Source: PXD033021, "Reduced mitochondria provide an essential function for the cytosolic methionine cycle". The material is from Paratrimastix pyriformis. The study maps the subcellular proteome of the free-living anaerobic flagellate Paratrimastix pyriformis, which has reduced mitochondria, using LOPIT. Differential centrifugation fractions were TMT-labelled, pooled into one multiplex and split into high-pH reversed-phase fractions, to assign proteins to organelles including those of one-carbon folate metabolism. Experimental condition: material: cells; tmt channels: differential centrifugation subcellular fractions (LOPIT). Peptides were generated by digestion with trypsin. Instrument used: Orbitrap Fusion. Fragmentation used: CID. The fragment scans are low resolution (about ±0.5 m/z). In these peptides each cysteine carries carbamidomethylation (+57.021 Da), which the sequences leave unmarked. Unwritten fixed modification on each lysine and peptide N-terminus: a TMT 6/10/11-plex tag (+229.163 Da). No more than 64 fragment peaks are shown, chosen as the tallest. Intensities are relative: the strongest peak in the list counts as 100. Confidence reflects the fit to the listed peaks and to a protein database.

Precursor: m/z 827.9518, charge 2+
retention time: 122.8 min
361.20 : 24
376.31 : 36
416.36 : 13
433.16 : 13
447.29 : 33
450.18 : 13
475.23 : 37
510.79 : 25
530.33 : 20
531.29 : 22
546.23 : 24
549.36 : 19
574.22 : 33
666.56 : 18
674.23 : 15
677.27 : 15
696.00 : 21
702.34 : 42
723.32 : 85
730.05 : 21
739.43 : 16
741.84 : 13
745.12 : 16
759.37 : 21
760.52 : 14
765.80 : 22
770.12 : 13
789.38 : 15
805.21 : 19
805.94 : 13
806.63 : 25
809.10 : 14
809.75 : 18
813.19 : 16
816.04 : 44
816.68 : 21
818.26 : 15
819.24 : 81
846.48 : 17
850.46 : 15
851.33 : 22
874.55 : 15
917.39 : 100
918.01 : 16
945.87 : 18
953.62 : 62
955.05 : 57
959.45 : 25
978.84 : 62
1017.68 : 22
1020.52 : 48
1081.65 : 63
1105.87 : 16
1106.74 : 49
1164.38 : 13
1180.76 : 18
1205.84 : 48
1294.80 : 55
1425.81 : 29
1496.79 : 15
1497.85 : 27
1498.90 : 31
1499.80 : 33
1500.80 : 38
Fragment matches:
ion	m/z
b1	361.20
a2	447.29
y3	450.18
b2	475.23
y4-H2O	531.29
a3	546.23
y4	549.36
b3	574.22
b4	702.34
b5	759.37
y6	809.75
p-H2O 2+	819.24
b6	846.48
y8	953.62
b7	959.45
y9	1081.65
b8	1106.74
y10	1180.76
b9	1205.84
y11	1294.80
Putative peptide: MNVQGSLFVFQR
Conf.: almost certain
Lower-ranked matches: none found
Modifications: only the fixed ones | Theoretical neutral mass: 1653.8864 Da | Precursor mass error: +1.6 ppm | Matched intensity: 38% | Bonds covered: 9 of 11 | From protein: mRNA-decapping enzyme 1B (PAPYR_1239, A0ABQ8UTA5) | Protein's organism: Paratrimastix pyriformis | Observed mass: 1653.889 Da | Residues whose order the peaks leave open: F10-R12